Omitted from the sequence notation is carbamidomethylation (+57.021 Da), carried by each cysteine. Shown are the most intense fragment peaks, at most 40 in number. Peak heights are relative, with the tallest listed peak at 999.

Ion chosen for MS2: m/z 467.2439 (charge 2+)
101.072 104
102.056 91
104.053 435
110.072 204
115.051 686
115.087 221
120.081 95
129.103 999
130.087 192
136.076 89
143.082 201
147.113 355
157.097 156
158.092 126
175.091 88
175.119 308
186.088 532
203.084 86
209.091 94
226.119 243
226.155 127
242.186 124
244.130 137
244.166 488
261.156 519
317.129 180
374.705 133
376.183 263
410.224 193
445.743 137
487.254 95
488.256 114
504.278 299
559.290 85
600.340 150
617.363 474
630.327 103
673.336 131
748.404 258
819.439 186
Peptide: [+43.0058]-AAMLKDNK
Probability: 0.99
Mods: carbamylation on the N-terminus | Mass error: -1.8 ppm | Matched intensity: 71% | Bond coverage: 7 of 7 | Species: Homo sapiens | Precursor neutral mass: 932.473 Da
Peak labels: y1 147.113; y2 261.156; y3 376.183; y4 504.278; y5 617.363; y6 748.404; y6(2+) 374.705; y7 819.439; y7(2+) 410.224; b1 115.051; b2 186.088; b3 317.129; b6 673.336; y1-H2O 129.103; y1-NH3 130.087; y2-NH3 244.130; y4-NH3 487.254; y5-NH3 600.340; a2 158.092; internal AM-CO 175.091; internal AM 203.084; internal LK 242.186; internal MLKD 488.256; imm. M 104.053

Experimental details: The sample under study is from Homo sapiens. The sample: material: liver tissue; method: LC-MS/MS, Q Exactive HF. The protein sample was treated with trypsin for digestion. Dissociation method: HCD.